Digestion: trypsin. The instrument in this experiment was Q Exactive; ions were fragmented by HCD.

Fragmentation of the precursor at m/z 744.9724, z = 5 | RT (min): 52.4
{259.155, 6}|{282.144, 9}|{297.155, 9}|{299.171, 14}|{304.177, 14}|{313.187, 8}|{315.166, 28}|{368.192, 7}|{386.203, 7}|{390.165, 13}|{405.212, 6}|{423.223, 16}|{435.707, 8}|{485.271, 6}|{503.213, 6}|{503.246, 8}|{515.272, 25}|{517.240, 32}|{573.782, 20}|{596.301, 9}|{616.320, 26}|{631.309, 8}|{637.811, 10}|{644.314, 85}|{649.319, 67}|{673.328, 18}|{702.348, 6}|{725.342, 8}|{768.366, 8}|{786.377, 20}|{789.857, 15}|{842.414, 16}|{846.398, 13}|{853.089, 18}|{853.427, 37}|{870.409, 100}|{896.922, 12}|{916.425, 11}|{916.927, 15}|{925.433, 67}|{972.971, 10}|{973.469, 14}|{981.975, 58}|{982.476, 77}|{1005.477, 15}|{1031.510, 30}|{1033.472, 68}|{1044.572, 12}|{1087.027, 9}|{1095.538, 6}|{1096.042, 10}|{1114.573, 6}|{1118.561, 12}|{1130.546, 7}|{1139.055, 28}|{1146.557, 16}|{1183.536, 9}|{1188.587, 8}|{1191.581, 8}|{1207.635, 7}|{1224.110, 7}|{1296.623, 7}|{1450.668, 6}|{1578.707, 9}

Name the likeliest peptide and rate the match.
RFPNEPEYIQAVSQVLGTIEEEYNKHPEFEK
Match probability: 99%
Competing matches: none close

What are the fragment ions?
- 297.155: int(VSQ-18)
- 299.171: int(QAV)
- 304.177: b2
- 313.187: int(IQA)
- 315.166: int(VSQ)
- 386.203: int(QAVS)
- 390.165: int(PEY)
- 405.212: y3-18
- 423.223: y3
- 435.707: b7^2+
- 503.213: int(PEFE)
- 503.246: int(PEYI)
- 515.272: b4
- 517.240: b8^2+
- 573.782: b9^2+
- 616.320: a5
- 631.309: y5-18
- 637.811: b10^2+
- 644.314: b5
- 649.319: y5
- 673.328: b11^2+
- 702.348: int(PEYIQA)
- 725.342: y11^2+
- 768.366: y6-18
- 786.377: y6
- 789.857: y12^2+
- 842.414: a7
- 846.398: y13^2+
- 870.409: b7
- 896.922: y14^2+
- 916.425: y15-18^2+
- 916.927: y15-17^2+
- 925.433: y15^2+
- 972.971: y16-18^2+
- 973.469: y16-17^2+
- 981.975: y16^2+
- 982.476: y16^2+ M+1
- 1005.477: a8
- 1031.510: y17^2+
- 1033.472: b8
- 1087.027: y18-17^2+
- 1095.538: y18^2+
- 1096.042: y18^2+ M+1
- 1118.561: a9
- 1130.546: y19-17^2+
- 1139.055: y19^2+
- 1146.557: b9
- 1188.587: y20^2+
- 1191.581: y9
- 1224.110: y21^2+
- 1578.707: y12